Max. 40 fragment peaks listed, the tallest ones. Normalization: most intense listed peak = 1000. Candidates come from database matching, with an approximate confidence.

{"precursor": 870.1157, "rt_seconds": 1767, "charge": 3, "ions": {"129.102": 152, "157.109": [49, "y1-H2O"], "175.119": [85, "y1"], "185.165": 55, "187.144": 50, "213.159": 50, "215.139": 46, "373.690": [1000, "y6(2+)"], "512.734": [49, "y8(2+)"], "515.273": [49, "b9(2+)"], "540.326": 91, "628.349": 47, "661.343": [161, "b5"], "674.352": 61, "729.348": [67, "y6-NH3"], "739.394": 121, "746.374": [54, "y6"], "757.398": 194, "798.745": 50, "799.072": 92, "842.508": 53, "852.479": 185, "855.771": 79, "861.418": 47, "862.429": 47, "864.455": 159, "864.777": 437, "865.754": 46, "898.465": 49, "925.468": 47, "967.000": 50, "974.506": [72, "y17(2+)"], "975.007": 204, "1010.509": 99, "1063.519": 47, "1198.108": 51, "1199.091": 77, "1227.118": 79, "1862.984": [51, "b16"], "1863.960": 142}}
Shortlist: {"RNKFDVPATVLTIEYDPNRTCR": "low, 60%"}

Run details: The sample was prepared from Akkermansia muciniphila ATCC BAA-835. The sample: strain: MucT (ATCC BAA-835); material: cells; medium: basal medium; treatment: vehicle control; time: 12 h. The protease here was trypsin. Data were collected with HCD fragmentation on Orbitrap Exploris 480.